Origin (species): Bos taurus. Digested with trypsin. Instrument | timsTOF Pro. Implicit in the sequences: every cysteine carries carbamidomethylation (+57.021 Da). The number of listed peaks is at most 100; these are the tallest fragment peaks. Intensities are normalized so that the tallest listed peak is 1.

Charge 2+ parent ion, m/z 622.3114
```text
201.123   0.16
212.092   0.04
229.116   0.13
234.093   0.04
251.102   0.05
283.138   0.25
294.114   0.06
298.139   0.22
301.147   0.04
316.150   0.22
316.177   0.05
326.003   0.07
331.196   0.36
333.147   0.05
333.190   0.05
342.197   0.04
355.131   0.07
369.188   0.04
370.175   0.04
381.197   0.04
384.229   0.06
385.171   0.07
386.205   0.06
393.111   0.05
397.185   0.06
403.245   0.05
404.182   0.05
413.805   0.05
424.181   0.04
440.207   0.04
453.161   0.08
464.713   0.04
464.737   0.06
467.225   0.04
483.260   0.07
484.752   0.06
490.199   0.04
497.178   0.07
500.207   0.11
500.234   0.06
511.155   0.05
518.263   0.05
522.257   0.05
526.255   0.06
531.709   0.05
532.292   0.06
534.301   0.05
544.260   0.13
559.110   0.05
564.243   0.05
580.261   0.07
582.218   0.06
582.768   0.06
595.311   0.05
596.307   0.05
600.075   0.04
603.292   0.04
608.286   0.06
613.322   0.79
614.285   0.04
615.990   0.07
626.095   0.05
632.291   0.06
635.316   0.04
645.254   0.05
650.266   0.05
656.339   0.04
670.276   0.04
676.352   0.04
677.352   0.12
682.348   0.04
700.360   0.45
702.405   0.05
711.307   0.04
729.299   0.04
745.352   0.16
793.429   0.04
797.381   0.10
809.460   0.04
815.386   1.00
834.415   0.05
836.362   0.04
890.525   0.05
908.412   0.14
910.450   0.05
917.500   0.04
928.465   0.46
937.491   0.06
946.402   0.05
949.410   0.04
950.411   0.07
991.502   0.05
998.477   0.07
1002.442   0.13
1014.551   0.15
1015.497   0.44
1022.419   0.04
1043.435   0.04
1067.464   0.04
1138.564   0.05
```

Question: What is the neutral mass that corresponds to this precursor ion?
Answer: Result 1242.608 Da; calc: (m/z − 1.00728) × 2.

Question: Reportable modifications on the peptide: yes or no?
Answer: Nope.

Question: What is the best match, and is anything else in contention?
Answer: {"DLSLDSPGQPSK": 0.99}

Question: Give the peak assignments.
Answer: 331.196 -> y_3; 613.322 -> y_6; 700.360 -> y_7; 815.386 -> y_8; 928.465 -> y_9; 464.737 -> y_9++; 1015.497 -> y_10; 229.116 -> b_2; 316.150 -> b_3; 544.260 -> b_5; 595.311 -> y_6-H2O; 596.307 -> y_6-NH3; 682.348 -> y_7-H2O; 797.381 -> y_8-H2O; 910.450 -> y_9-H2O; 998.477 -> y_10-NH3; 298.139 -> b_3-H2O; 526.255 -> b_5-H2O; 201.123 -> a_2; 283.138 -> internal PGQ; 467.225 -> internal PGQPS

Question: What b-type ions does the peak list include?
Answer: b2, b3 and b5.